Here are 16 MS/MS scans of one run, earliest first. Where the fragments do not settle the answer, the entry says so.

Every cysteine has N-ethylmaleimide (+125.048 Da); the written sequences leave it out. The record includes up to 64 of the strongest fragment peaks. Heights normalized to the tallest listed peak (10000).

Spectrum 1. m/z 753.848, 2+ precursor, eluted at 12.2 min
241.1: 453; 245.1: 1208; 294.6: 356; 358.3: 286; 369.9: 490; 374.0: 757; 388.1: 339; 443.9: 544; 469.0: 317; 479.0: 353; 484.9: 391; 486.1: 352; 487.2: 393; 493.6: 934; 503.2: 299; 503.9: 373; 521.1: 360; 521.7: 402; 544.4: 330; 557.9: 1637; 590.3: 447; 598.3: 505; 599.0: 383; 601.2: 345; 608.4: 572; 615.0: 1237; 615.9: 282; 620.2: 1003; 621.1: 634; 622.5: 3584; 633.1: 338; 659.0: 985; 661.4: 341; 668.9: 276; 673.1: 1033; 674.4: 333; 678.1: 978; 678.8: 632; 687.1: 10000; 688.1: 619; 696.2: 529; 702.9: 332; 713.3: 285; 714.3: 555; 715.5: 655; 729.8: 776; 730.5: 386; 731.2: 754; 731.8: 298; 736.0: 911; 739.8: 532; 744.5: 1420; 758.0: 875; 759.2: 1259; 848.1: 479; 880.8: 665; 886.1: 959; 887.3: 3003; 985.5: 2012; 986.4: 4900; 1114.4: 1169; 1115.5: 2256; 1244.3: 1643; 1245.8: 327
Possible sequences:
1. RHTYTVQVEEED via the M+1 peak | very strong, 99%
Modifications: none | Monoisotopic mass: 1504.6794 Da | Cleavages seen: 8 of 11 | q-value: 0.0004 | Order not fixed by the main ion series: R1-Y4
Fragment annotation: b11^2 (687.1) | b10^2 (622.5) | b8 (985.5) | b4 (557.9) | b9 (1114.4) | y5 (620.2) | b5 (659.0) | b7 (886.1) | b6 (758.0) | y4 (521.1)

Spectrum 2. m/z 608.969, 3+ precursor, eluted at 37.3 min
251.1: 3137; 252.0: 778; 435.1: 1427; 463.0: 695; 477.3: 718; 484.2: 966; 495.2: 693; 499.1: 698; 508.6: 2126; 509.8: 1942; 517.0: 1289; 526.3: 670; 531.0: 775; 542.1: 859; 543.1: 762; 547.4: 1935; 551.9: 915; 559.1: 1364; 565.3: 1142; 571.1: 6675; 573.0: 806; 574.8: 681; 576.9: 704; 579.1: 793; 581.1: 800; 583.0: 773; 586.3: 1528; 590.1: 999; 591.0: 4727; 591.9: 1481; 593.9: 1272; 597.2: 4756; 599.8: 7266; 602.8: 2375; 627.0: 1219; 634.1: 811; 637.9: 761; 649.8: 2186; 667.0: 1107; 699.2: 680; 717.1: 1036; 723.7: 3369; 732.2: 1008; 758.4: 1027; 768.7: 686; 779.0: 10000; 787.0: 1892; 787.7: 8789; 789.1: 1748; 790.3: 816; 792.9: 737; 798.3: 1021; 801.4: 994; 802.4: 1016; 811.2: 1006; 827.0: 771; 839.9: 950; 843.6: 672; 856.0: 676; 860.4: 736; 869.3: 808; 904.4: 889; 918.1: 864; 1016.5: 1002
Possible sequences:
1. LHQIMYGIHEQ[+0.9840]CVK | moderate, 70%
2. LHQIMYGIHEQCVK via the M+1 peak | very weak, 20%
Deamidation and a 13C precursor both add about 1 Da.
Fragment annotation (first sequence): y12-H2O^2 (779.0) | y12^2 (787.7) | y11^2 (723.7) | b2 (251.1) | b9^2 (547.4) | y4-NH3 (586.3) | a6 (758.4) | y5 (732.2) | b13^2 (839.9) | y6 (869.3) | b7 (843.6)

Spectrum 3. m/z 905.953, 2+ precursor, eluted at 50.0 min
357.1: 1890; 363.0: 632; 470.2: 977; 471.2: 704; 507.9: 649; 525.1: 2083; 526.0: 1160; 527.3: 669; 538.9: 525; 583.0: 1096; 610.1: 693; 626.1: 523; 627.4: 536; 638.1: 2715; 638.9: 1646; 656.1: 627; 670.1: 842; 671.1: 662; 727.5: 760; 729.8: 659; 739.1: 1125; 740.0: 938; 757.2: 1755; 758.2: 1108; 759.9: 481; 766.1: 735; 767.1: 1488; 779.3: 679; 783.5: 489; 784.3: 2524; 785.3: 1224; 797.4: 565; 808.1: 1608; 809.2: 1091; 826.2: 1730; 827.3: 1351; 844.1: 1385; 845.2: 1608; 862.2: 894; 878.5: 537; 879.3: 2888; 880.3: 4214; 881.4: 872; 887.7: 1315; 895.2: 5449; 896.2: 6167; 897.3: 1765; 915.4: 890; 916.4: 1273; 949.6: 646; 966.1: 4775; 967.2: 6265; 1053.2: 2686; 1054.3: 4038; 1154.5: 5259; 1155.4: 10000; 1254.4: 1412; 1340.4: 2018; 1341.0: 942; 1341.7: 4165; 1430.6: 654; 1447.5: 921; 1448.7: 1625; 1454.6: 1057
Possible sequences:
1. DQIISVTSAPQSGYSTR via the M+1 peak | strong, 90%
2. DQIISVTSAPQ[+0.9840]SGYSTR | very weak, 10%
Deamidation and a 13C precursor both add about 1 Da.
Modifications: none | Monoisotopic mass: 1808.8905 Da | Cleavages seen: 10 of 16 | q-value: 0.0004 | Order not fixed by the main ion series: D1-I3, P10-Q11, G13-Y14, S15-R17
Fragment annotation (first sequence): p-H2O^2 (896.2) | y8 (895.2) | y11 (1154.5) | y9 (966.1) | b6-H2O (638.1) | y10 (1053.2) | y13 (1340.4) | b3 (357.1) | b7 (757.2) | b8-H2O (826.2) | b8 (844.1) | b7-H2O (739.1) | b7 13C (758.2) | y5 (583.0) | b4 (470.2) | b14 (1447.5) | b9 (915.4) | y6 (670.1) | y14^2 (727.5) | y10^2 (527.3) | b14-NH3 (1430.6) | y3 (363.0) | b6 (656.1) | y12^2 (627.4)

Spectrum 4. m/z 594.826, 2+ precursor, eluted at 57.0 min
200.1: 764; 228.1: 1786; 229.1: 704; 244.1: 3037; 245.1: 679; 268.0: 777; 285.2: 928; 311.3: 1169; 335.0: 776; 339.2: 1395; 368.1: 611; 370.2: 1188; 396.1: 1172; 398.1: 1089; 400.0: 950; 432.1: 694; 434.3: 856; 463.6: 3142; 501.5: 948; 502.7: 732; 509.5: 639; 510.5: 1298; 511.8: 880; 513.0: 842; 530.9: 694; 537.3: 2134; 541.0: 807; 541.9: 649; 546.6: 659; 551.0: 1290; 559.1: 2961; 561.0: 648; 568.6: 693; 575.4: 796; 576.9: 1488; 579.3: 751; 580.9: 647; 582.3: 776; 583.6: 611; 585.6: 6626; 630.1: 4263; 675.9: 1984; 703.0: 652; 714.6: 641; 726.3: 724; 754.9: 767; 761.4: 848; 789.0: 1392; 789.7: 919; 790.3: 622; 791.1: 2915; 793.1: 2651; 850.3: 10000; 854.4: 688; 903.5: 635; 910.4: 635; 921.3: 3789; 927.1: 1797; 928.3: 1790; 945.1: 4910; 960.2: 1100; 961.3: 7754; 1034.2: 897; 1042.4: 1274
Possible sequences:
1. NIGISNMTIPK via the M+1 peak | moderate, 65%
Fragment annotation: p-H2O^2 (585.6) | y2 (244.1) | y10^2 (537.3) | b2 (228.1) | y3-H2O (339.2) | a4 (370.2) | b4 (398.1) | b3 (285.2) | b3-NH3 (268.0) | b6-NH3 (582.3) | a2 (200.1) | y8 (903.5) | y7 (790.3)

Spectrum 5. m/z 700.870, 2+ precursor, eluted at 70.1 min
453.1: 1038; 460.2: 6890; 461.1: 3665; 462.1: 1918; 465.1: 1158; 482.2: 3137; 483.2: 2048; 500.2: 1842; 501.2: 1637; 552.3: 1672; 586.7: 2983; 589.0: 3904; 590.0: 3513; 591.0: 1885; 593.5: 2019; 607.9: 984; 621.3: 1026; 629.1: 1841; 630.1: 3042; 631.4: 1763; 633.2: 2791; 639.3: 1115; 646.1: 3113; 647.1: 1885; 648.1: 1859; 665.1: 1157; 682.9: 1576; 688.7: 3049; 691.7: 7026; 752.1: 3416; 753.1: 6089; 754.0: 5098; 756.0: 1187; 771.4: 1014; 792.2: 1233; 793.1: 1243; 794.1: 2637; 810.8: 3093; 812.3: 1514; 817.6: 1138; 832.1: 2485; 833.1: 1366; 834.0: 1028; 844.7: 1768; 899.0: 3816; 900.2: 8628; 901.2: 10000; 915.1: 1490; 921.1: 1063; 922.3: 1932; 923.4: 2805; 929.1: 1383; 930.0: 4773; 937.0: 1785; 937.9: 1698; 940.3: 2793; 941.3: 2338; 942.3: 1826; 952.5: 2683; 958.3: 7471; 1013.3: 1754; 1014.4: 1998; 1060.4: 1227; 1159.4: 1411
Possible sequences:
1. TLATLFYEPSTR via the M+2 peak | weak, 60%
Fragment annotation: y4 (460.2) | y5 (589.0) | y7 (899.0) | y6 (752.1) | b5-H2O (482.2) | b5 (500.2) | b7-H2O (792.2)

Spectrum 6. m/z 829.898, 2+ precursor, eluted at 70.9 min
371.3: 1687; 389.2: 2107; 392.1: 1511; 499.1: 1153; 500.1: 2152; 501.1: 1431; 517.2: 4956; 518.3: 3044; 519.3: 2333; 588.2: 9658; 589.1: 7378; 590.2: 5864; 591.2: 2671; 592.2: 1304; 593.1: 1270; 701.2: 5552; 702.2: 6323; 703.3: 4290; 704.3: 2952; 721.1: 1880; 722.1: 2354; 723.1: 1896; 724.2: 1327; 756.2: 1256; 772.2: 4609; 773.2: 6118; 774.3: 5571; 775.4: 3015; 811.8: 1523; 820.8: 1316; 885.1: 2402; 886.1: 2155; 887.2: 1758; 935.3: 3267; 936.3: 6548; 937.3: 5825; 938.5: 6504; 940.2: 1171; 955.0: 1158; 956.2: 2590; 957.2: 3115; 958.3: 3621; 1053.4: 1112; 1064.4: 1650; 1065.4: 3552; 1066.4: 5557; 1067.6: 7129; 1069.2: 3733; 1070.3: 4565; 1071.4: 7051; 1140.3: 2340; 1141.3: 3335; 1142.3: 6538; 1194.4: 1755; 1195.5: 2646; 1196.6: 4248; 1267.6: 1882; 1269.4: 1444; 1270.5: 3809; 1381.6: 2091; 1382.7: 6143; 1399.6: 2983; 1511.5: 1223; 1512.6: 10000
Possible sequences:
1. FEDAEEYALAQEIK via the M+3 peak | very strong, 99%
Modifications: none | Monoisotopic mass: 1654.7726 Da | Cleavages seen: 8 of 13 | Order not fixed by the main ion series: F1-D3, A4-E5, E12-K14
Fragment annotation: y5 (588.2) | y6 (701.2) | y4 (517.2) | y7 (772.2) | y8 (935.3) | y4-NH3 (500.1) | y3 (389.2) | b11 (1267.6) | b6 (721.1) | y9 (1064.4) | b3 (392.1) | b8 (955.0) | y4-H2O (499.1)

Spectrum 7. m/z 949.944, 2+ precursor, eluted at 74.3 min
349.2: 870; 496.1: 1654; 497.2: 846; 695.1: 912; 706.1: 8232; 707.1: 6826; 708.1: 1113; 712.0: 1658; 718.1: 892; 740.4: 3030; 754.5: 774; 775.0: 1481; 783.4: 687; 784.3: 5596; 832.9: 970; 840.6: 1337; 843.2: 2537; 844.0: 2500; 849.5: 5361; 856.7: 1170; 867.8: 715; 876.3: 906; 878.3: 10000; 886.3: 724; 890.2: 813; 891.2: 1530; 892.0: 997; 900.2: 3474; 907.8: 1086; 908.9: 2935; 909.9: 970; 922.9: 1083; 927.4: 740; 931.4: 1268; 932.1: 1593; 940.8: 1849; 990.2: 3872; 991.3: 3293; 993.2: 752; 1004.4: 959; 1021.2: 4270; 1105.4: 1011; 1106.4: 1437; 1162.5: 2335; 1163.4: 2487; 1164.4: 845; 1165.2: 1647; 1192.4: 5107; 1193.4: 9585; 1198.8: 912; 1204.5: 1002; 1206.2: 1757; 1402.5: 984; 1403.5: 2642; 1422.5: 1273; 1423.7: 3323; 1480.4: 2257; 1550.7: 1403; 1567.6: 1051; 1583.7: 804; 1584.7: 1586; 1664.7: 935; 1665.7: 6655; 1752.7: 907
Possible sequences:
1. VTMSGPYGDFHPIFDSK via the M+1 peak | very strong, 99%
Modifications: none | Monoisotopic mass: 1896.8716 Da | Cleavages seen: 14 of 16 | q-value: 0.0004 | Order not fixed by the main ion series: P6-Y7, P12-I13
Fragment annotation: y6 (706.1) | y14^2 (784.3) | y15^2 (849.5) | b11 (1192.4) | y8 (990.2) | y16^2 (900.2) | y13^2 (740.4) | y7 (843.2) | y10 (1162.5) | y12^2 (712.0) | y4 (496.1) | y12 (1422.5) | y9 (1105.4) | b13 (1402.5) | b15^2 (832.9) | b15 (1664.7) | b16^2 (876.3) | b7-H2O (718.1) | y3 (349.2) | b9-H2O (890.2)

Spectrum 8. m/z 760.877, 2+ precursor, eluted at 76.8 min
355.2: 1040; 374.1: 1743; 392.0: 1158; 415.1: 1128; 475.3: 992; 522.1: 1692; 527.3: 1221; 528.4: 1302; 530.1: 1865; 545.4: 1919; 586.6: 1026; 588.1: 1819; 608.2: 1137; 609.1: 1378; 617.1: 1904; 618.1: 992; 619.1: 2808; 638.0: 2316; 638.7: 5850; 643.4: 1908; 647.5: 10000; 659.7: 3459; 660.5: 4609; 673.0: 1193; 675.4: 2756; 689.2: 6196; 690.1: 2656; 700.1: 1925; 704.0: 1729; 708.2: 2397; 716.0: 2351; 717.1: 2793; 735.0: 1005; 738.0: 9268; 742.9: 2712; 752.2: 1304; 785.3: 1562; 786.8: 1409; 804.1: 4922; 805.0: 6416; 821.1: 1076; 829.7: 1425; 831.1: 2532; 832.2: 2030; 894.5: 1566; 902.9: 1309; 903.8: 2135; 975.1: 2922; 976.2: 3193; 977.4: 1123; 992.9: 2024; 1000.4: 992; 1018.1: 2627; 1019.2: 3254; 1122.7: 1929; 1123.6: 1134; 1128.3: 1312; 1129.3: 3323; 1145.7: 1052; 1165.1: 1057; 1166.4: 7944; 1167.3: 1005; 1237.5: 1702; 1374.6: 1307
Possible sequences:
1. ILQFDVDPAEMNK via the M+1 peak | very strong, 99%
Modifications: none | Monoisotopic mass: 1518.7388 Da | Cleavages seen: 7 of 12 | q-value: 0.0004 | Order not fixed by the main ion series: P8-E10, M11-K13
Fragment annotation: y11^2 (647.5) | y6 (689.2) | y7 (804.1) | y6 13C (690.1) | y9 (1018.1) | b7 (831.1) | b6 (716.0) | b5 (617.1) | b10 (1128.3) | y3 (392.0) | y10 (1165.1) | b3 (355.2) | b5 13C (618.1)

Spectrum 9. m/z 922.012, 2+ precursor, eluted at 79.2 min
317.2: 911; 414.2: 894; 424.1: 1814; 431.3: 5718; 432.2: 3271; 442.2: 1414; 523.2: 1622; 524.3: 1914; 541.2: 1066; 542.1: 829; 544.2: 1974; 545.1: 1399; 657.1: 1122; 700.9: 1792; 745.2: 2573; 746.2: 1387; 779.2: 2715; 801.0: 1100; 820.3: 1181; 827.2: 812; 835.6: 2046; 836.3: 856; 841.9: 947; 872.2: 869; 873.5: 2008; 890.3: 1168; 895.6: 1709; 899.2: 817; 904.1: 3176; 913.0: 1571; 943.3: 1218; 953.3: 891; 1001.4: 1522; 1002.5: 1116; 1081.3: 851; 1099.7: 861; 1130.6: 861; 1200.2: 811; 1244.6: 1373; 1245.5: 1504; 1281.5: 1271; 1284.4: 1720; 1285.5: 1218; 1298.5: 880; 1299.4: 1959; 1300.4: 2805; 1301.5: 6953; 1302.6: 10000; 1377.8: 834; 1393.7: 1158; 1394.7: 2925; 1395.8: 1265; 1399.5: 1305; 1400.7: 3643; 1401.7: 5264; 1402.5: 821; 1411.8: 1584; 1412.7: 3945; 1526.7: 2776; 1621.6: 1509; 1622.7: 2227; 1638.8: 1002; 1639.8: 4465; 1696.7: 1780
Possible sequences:
1. ATIGVVGNEQQ[+0.9840]SLINLGK via the M+1 peak | weak, 50%
2. ATIGVVGNEQ[+0.9840]QSLINLGK via the M+1 peak | very weak, 25%
Fragment annotation (first sequence): y12 (1301.5) | y4 (431.3) | y13 (1400.7) | b14-NH3 (1394.7) | y16^2 (835.6) | y8 (873.5) | y13^2 (700.9) | b6-H2O (523.2) | b14 (1411.8) | y9 (1001.4) | b5 (442.2) | y11 (1244.6) | b14-NH3 13C (1395.8) | b14-H2O (1393.7) | y9 13C (1002.5) | b6 (541.2) | b16 (1638.8) | y3 (317.2) | y4-NH3 or a5 (414.2) | b13 (1298.5) | y10 (1130.6)

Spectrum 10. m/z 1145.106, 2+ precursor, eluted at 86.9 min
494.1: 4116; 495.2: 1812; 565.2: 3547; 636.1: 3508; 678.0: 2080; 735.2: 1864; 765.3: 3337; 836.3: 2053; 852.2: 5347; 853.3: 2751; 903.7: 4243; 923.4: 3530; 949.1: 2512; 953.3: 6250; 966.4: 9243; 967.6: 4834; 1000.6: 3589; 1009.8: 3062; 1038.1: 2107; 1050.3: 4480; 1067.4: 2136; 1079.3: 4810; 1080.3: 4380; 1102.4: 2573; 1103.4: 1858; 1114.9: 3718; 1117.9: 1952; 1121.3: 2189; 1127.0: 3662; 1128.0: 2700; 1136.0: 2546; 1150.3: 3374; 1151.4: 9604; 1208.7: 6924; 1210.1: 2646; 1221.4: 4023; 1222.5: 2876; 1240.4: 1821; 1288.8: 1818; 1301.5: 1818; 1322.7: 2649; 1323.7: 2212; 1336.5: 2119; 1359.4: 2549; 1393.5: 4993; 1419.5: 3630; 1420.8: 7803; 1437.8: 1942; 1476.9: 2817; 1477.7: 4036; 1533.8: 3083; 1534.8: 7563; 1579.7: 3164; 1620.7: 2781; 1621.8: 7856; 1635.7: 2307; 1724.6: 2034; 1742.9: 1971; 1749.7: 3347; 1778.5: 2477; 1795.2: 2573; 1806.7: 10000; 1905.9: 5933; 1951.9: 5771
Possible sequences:
1. GNVIVGQSGGPTAAIN[+0.9840]SSLAGVYR | strong, 90%
Modifications: deamidation on N16 | Monoisotopic mass: 2288.1761 Da | Cleavages seen: 16 of 23 | Order not fixed by the main ion series: G1-I4, A14-I15, S18-L19, G21-V22, Y23-R24
Fragment annotation: y19 (1806.7) | y11 (1151.4) | b11 (966.4) | y17 (1621.8) | y14 (1420.8) | y16 (1534.8) | y20^2 (953.3) | y20 (1905.9) | b22 (1951.9) | y8 or b10-NH3 (852.2) | y4 (494.1) | y15 (1477.7) | y5 (565.2) | y18 (1749.7) | y7 (765.3) | y12 (1222.5) | b15 (1322.7) | p-H2O^2 (1136.0) | b12 (1067.4) | b19 (1724.6) | b16 (1437.8) | y4 13C (495.2)

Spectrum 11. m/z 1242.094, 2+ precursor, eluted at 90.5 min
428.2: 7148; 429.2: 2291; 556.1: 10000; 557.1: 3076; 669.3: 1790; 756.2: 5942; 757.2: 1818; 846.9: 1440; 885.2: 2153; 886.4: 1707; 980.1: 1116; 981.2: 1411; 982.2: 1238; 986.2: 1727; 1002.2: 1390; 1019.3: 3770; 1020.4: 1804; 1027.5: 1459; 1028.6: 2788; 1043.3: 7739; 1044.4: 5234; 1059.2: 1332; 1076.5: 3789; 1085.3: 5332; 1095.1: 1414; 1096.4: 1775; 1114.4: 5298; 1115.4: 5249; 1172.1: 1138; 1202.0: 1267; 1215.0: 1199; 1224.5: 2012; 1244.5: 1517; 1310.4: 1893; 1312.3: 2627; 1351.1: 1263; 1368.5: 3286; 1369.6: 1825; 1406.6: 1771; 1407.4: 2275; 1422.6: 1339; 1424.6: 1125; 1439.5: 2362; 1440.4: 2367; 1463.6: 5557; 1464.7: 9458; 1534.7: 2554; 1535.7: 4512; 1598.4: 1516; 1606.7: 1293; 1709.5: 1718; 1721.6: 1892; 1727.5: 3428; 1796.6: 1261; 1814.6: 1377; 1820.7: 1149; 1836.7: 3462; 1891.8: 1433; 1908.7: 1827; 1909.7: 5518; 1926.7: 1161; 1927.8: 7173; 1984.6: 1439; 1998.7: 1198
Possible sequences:
1. DVVLGYDDAAGYEAGTESIGAPVGR via the M+1 peak | very strong, 99%
Modifications: none | Monoisotopic mass: 2481.1660 Da | Cleavages seen: 14 of 24 | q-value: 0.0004 | Order not fixed by the main ion series: D1-V3, Y6-A9, Y12-E13, G20-A21, P22-R25
Fragment annotation: y6 (556.1) | y11 (1043.3) | y4 (428.2) | y8 (756.2) | y15 (1463.6) | y22^2 (1085.3) | y12 (1114.4) | y11 13C (1044.4) | b11 (1076.5) | b10 (1019.3) | b13 (1368.5) | y6 13C (557.1) | y21^2 (1028.6) | y16 (1534.7) | b14 13C (1440.4) | b14 (1439.5) | y4 13C (429.2) | y9 (885.2) | b19-H2O (1908.7) | b13 13C (1369.6) | y8 13C (757.2) | b10 13C (1020.4) | y7 (669.3) | y12-H2O (1096.4) | y14 (1406.6) | y10 (986.2) | y20 (1998.7) | b19 (1926.7)

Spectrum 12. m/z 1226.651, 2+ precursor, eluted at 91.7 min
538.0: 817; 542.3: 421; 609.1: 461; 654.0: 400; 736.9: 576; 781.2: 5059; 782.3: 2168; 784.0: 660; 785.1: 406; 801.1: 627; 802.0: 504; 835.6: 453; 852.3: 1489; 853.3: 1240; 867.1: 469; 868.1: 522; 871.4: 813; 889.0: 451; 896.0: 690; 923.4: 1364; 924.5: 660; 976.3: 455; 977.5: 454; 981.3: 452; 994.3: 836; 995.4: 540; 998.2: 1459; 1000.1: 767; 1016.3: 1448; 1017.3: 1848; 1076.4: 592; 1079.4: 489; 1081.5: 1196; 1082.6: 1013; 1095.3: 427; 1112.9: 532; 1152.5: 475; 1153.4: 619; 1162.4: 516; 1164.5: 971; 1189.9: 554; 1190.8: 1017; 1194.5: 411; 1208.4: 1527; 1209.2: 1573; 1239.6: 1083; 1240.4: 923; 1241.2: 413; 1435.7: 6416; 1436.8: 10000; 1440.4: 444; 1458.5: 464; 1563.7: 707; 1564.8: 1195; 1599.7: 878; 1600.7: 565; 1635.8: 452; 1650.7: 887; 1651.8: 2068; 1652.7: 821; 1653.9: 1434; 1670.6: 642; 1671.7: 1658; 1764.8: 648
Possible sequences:
1. QVLESMLSQPVSASAAAPAAGGAIPK via the M+1 peak | very strong, 99%
Modifications: none | Monoisotopic mass: 2450.2839 Da | Cleavages seen: 11 of 25 | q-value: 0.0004 | Order not fixed by the main ion series: Q1-L7, P10-V11, P18-A20, G21-K26
Fragment annotation: y17 (1435.7) | y9 (781.2) | y9 13C (782.3) | y10 (852.3) | b9 (1016.3) | b17-NH3 (1653.9) | y11 (923.4) | y13 (1081.5) | y15 (1239.6) | y13 13C (1082.6) | y15 13C (1240.4) | y19 (1650.7) | b16 (1599.7) | y12 (994.3) | b8-NH3 (871.4) | y18 (1563.7) | y11 13C (924.5) | b17 (1670.6) | b7 (801.1) | b16 13C (1600.7) | y12 13C (995.4) | y14 (1152.5) | y12-H2O (976.3) | y6 (542.3) | b11-H2O (1194.5)

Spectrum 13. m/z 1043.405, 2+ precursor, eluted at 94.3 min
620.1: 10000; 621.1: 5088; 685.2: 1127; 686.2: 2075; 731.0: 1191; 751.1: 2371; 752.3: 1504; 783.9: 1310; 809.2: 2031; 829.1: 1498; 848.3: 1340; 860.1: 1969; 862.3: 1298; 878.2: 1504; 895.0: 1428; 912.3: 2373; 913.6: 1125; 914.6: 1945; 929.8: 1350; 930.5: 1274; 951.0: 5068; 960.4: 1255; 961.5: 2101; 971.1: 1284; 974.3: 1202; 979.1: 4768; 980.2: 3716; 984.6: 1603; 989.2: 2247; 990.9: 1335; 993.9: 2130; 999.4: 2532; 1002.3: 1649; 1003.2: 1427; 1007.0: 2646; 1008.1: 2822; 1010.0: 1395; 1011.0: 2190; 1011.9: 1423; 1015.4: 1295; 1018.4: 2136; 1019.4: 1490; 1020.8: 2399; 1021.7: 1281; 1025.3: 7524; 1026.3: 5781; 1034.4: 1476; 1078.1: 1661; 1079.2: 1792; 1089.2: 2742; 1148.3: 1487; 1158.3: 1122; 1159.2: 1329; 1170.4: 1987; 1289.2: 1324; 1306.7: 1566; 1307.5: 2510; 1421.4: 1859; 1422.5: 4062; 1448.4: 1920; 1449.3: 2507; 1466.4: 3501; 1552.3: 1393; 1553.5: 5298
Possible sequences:
1. M[+15.9949]DNGVMDCVCMPGYQR via the M+1 peak | weak, 55%
2. M[+15.9949]DN[+0.9840]GVMDCVCMPGYQR | very weak, 25%
3. MDNGVM[+15.9949]DCVCMPGYQR via the M+1 peak | very weak, 15%
Protein match: Mucin-13 (Muc13, P19467) | Protein's organism: Mus musculus
Fragment annotation (first sequence): y5 (620.1) | y5 13C (621.1) | y7 (979.1) | y7 13C (980.2) | b9-NH3 (1089.2) | b8 (1007.0) | y6 (751.1) | b8-H2O (989.2) | b11-NH3 (1448.4) | y10 (1421.4) | y6 13C (752.3) | y11 (1552.3)

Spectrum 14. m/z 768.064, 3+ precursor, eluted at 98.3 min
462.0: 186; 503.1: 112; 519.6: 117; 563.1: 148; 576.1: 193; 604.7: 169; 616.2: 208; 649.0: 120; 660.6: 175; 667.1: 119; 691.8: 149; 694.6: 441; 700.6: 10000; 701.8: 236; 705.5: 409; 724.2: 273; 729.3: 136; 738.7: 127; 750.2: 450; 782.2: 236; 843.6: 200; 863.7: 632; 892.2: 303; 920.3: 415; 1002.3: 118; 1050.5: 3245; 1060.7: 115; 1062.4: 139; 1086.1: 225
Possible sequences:
1. MAPYIYTERN[+0.9840]GIYIIDLQK | strong, 90%
Modifications: deamidation on N10 | Monoisotopic mass: 2301.1715 Da | Cleavages seen: 7 of 18 | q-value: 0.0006 | Order not fixed by the main ion series: P3-Y4, T7-I12, Y13-I14, I15-K19
Fragment annotation: y17^3 (700.6) | y17^2 (1050.5) | y14^2 (863.7) | y15^2 (920.3) | b12^2 (705.5) | y7 (892.2) | y18^3 (724.2) | y13^2 (782.2) | y18^2 (1086.1) | y5 (616.2)

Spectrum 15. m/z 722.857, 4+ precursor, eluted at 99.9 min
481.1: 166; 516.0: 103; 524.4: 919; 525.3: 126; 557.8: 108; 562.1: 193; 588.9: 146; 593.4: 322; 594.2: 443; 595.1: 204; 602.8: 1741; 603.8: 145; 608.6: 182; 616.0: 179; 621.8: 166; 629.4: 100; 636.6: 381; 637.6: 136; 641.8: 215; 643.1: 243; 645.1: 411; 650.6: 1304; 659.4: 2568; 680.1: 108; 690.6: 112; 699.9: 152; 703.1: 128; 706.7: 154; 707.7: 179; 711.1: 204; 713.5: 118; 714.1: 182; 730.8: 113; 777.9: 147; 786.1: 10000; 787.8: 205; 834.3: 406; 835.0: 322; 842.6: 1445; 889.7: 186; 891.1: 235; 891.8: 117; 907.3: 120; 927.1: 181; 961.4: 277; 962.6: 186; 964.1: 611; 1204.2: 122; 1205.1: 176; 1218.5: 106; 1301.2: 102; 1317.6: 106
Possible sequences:
1. SPMHDYTENEIPVNHLFQQYAILK via the M+1 peak | strong, 90%
Modifications: none | Monoisotopic mass: 2886.4011 Da | Cleavages seen: 3 of 23 | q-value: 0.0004 | Order not fixed by the main ion series: S1-E8, N9-E10, P12-K24
Fragment annotation: y13^2 (786.1) | b11^2 (659.4) | b10^2 (602.8) | y14^2 (842.6) | b11-H2O^2 (650.6) | y13^3 (524.4) | y16^2 (964.1) | b8 (961.4) | y16^3 (643.1)

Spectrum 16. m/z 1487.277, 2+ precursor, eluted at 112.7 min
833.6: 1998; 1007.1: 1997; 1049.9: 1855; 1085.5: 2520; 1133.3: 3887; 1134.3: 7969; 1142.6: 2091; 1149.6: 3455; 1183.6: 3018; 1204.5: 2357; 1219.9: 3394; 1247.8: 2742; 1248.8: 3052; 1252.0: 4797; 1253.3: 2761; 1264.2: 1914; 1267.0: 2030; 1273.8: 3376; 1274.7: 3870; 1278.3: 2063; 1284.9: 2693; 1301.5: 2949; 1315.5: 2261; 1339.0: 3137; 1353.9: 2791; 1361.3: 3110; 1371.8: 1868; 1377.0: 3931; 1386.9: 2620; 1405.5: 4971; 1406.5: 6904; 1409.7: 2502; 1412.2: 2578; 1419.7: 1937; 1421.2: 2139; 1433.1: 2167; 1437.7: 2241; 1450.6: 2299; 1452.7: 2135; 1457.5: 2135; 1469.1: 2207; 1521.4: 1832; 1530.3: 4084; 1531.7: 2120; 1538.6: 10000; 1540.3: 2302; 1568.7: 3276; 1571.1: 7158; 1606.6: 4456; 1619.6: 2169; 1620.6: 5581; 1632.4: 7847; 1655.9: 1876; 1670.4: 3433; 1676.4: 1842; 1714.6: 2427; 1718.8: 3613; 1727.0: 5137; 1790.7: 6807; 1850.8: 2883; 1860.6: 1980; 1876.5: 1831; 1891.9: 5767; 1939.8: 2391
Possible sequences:
1. IPTPTGSTTILTAVVDGTVTVDQIN[+0.9840]EAMK | weak, 40%
2. IPTPTGSTTILTAVVDGTVTVDQ[+0.9840]INEAMK | very weak, 10%
3. IPTPTGSTTILTAVVDGTVTVDQINEAMK via the M+1 peak | very weak, 5%
Deamidation and a 13C precursor both add about 1 Da.
Fragment annotation (first sequence): y13 (1406.5) | y17 (1790.7) | y18 (1891.9) | y15 (1620.6) | y10 (1149.6) | y11 (1248.8) | b12 (1183.6) | b14 (1353.9) | b15 (1452.7) | y14 (1521.4)

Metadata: Cleaved with trypsin. The mass spectrometer used was Orbitrap Fusion Lumos, with CID as the fragmentation method. Low-resolution MS/MS; allow 0.5 m/z on fragment masses.